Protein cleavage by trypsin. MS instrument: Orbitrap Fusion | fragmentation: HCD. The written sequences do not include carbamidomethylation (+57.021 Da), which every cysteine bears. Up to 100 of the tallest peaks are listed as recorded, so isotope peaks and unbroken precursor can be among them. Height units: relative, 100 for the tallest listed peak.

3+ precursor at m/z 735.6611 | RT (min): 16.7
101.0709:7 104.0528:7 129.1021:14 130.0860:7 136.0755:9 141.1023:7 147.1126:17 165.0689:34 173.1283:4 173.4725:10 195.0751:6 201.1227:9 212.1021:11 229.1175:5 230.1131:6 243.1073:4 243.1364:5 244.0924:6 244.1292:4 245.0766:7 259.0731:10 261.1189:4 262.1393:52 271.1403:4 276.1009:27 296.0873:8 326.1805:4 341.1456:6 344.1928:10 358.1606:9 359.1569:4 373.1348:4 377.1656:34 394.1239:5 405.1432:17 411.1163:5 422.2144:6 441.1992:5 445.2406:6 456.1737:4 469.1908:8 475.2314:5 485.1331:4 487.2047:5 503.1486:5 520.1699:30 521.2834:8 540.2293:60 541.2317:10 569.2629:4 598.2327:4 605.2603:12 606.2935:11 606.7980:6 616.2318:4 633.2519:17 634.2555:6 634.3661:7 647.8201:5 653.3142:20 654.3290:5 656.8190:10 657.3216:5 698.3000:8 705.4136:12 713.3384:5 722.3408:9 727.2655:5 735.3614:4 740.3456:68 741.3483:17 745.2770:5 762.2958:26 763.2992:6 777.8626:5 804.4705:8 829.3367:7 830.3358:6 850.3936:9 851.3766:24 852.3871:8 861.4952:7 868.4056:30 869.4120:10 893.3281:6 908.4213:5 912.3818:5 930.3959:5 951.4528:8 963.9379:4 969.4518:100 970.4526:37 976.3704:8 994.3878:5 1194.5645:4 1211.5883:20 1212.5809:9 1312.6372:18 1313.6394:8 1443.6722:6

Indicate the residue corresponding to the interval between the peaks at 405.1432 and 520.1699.
A gap of 115.0267 fits aspartate (D), residue mass 115.0269.

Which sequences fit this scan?
M(ox)QEDIEMTK(gg)TQSIYDDK
Estimated probability: 0.99

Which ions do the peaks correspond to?
imm(Q) (101.0709), imm(M) (104.0528), y1-18 (129.1021), y1-17 (130.0860), imm(Y) (136.0755), y1 (147.1126), int. SI-28 (173.1283), int. SI (201.1227), b2-64 (212.1021), int. DI (229.1175), int. TQ (230.1131), y2-18 (244.1292), int. ED (245.0766), b2-17 (259.0731), y2 (262.1393), b2 (276.1009), int. TK(gg)-18 (326.1805), b3-64 (341.1456), int. TK(gg) (344.1928), int. EDI (358.1606), y3-18 (359.1569), int. QED (373.1348), y3 (377.1656), int. YDD (394.1239), b3 (405.1432), int. TK(gg)T (445.2406), b4-64 (456.1737), int. MTK(gg) (475.2314), int. EDIE (487.2047), b4-17 (503.1486), b4 (520.1699), y4 (540.2293), y4 13C (541.2317), a5 (605.2603), y9^2 (606.2935), y9^2 13C (606.7980), b5-17 (616.2318), b5 (633.2519), b5 13C (634.2555), y10-18^2 (647.8201), y5 (653.3142), y10^2 (656.8190), y10^2 13C (657.3216), b6-64 (698.3000), y11-18^2 (713.3384), y11^2 (722.3408), y6 (740.3456), y6 13C (741.3483), b6-17 (745.2770), b6 (762.2958), b6 13C (763.2992), y12-18^2 (777.8626), b7-64 (829.3367), b7-64 13C (830.3358), y7-18 (850.3936), y7-17 (851.3766), y7-17 13C (852.3871), y7 (868.4056), y7 13C (869.4120), b7 (893.3281), y8 (969.4518), y8 13C (970.4526), b8-18 (976.3704), b8 (994.3878), y9-17 (1194.5645), y9 (1211.5883), y9 13C (1212.5809), y10 (1312.6372), y10 13C (1313.6394), y11 (1443.6722)

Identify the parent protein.
Excitatory amino acid transporter 2 (Slc1a2, P43006), residues 509 to 525 (other genes whose proteins hold it: 2).